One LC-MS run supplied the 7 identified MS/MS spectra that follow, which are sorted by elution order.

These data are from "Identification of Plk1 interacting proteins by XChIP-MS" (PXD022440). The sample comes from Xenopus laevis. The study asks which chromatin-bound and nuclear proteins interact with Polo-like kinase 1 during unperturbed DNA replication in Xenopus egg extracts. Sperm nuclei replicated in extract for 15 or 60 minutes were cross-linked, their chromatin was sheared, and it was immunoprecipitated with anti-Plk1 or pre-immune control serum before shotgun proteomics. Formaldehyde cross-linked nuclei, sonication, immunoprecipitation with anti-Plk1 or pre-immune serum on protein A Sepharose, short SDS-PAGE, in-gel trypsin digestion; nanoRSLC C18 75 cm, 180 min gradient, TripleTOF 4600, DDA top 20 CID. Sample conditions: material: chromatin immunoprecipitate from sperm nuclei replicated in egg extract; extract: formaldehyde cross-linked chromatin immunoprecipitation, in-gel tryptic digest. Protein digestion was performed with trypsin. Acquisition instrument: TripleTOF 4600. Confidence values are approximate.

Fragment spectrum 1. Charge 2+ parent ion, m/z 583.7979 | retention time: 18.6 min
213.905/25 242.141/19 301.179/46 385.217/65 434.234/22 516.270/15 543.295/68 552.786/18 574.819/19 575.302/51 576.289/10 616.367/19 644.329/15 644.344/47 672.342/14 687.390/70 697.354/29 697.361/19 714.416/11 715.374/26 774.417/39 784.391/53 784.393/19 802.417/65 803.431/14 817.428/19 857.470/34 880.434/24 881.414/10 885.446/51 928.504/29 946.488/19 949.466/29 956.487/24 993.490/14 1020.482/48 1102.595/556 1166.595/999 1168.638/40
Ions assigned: 385.217 = b3 +RLD, 543.295 = b5 +SA, 644.329 = b6 +T, 715.374 = b7 +A, 802.417 = b8 +S, 1020.482 = b10 +M(ox)A, 946.488 = y10-CH4SO, 697.361 = b7-H2O, 784.393 = b8-H2O, 885.446 = b9-CH4SO, 956.487 = b10-CH4SO, 774.417 = a8
Best match: RLDSATASM(ox)AK
Estimated confidence: 90%
Mods: oxidation on M9

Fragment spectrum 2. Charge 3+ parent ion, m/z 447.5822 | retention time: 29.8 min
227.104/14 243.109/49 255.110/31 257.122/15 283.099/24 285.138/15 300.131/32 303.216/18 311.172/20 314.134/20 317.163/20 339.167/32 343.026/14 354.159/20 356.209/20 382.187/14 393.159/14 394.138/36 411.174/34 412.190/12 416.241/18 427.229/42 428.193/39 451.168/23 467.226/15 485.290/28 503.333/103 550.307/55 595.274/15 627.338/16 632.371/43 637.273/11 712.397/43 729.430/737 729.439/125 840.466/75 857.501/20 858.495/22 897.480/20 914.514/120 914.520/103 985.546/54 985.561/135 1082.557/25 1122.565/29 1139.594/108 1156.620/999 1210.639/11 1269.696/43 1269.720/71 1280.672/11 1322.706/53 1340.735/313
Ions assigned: 303.216 = y2 +KR, 503.333 = y4 +SI, 632.371 = y5 +E, 729.430 = y6 +P, 857.501 = y7 +Q, 914.514 = y8 +G, 985.546 = y9 +A, 550.307 = y10^2 +N, 1156.620 = y11 +G, 1269.696 = y12 +L, 427.229 = b5, 712.397 = y6-NH3, 356.209 = y6-H2O^2, 840.466 = y7-NH3, 897.480 = y8-NH3, 1082.557 = y10-NH3, 1139.594 = y11-NH3, 339.167 = b4-NH3, 467.226 = b6-NH3, 595.274 = b7-NH3, 1340.735 = precursor, 227.104 = internal PE, 243.109 = internal GNA, 300.131 = internal GNAG
Best match: ALGNAGQPESIKR
Estimated confidence: 99%
Mods: none

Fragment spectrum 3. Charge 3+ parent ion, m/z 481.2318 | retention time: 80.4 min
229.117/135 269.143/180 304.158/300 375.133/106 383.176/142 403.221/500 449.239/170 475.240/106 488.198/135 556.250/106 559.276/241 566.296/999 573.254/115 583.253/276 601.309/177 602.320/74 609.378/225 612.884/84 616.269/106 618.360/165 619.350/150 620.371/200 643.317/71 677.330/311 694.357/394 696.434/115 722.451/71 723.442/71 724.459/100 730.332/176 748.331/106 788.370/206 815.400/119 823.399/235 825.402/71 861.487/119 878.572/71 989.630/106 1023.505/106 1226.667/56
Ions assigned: 304.158 = y2 +ER, 566.296 = y4 +YV, 694.357 = y5 +Q, 823.399 = y6 +E, 1023.505 = y8 +SL, 748.331 = b7, 677.330 = y5-NH3, 488.198 = b5-H2O, 730.332 = b7-H2O, 403.221 = internal TTSL
Best match: SETTSLEQYVER
Estimated confidence: 90%
Mods: none

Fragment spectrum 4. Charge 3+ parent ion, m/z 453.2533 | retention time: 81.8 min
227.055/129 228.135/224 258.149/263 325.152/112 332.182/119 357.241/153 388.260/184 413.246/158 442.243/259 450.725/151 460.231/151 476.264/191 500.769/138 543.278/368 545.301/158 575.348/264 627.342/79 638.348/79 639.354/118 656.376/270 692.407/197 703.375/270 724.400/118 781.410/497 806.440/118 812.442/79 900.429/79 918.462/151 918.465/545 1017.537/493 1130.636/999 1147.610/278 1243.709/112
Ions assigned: 476.264 = y4, 724.400 = y6 +FT, 781.410 = y7 +G, 918.465 = y8 +H, 1017.537 = y9 +V, 1130.636 = y10 +I, 1243.709 = y11 +I, 228.135 = b2 +NI, 258.149 = y2-H2O, 450.725 = y8-H2O^2
Best match: NIIVHGFTLSEK
Estimated confidence: 99%
Mods: none

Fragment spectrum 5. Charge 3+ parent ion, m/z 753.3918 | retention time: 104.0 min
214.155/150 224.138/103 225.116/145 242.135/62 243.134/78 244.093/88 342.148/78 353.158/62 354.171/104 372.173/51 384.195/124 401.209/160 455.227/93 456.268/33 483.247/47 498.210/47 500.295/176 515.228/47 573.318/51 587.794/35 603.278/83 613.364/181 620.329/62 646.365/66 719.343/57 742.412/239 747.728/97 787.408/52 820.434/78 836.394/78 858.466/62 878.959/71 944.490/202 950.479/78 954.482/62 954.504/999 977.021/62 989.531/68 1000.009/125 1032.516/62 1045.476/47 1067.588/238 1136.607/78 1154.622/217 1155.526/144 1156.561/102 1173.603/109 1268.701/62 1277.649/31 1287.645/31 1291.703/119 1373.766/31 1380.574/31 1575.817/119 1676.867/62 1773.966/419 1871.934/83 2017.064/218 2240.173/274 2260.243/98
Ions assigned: 401.209 = y3 +PER, 613.364 = y5 +LV, 742.412 = y6 +E, 954.482 = y8 +PD, 1067.588 = y9 +L, 1154.622 = y10 +S, 1575.817 = y14, 1676.867 = y15 +T, 944.490 = y17^2 +NP, 384.195 = y3-NH3, 483.247 = y4-NH3, 242.135 = y4-NH3^2, 1136.607 = y10-H2O, 878.959 = y16-NH3^2, 1000.009 = y18-H2O^2, 224.138 = b2-H2O, 354.171 = b3-NH3, 836.394 = b8-H2O, 1287.645 = b12-NH3, 214.155 = a2
Best match: QLENPTGNLHSLPDELVPER
Estimated confidence: 90%
Mods: none

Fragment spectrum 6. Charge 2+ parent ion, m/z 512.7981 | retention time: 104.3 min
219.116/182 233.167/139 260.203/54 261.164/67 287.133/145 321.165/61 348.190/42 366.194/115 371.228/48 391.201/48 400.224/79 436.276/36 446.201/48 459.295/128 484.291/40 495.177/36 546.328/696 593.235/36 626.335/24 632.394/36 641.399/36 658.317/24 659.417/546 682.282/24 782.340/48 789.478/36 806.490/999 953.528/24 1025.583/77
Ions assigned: 260.203 = y2 +LK, 459.295 = y4 +AQ, 546.328 = y5 +S, 659.417 = y6 +L, 806.490 = y7 +F, 953.528 = y8 +F, 219.116 = b2 +AF, 371.228 = y3-NH3, 641.399 = y6-H2O, 233.167 = internal FL-CO, 261.164 = internal FL, 400.224 = internal LSAQ
Best match: AFFLSAQLK
Estimated confidence: 99%
Mods: none

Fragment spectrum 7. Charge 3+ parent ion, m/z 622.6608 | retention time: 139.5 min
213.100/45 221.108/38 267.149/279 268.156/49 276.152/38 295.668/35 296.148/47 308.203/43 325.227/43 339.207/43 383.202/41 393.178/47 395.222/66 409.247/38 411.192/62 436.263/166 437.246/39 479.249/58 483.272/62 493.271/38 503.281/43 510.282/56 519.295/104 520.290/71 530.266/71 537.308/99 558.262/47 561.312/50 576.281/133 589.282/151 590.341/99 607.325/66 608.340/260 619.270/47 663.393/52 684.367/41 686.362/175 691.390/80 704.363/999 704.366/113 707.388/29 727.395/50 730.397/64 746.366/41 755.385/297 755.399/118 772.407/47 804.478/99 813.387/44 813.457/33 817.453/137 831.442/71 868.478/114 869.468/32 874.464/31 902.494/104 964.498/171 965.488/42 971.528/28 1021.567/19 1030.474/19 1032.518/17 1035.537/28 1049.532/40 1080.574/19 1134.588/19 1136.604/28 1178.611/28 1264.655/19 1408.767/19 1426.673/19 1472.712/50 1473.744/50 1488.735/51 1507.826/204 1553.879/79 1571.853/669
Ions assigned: 395.222 = y3 +TFK, 607.325 = y5 +PD, 704.363 = y6 +P, 817.453 = y7 +L, 964.498 = y8 +M(ox), 1035.537 = y9 +A, 1264.655 = y11 +QT, 1571.853 = y14 +PPL, 730.397 = b6, 831.442 = b7 +T, 902.494 = b8 +A, 1049.532 = b9 +M(ox), 686.362 = y6-H2O, 971.528 = y9-CH4SO, 1507.826 = y14-CH4SO, 267.149 = a2, 339.207 = internal PLQ, 411.192 = internal PPDT, 537.308 = internal PPLQT, 558.262 = internal PPDTF
Best match: FFPPLQTAM(ox)LPPDTFK
Estimated confidence: 90%
Mods: oxidation on M9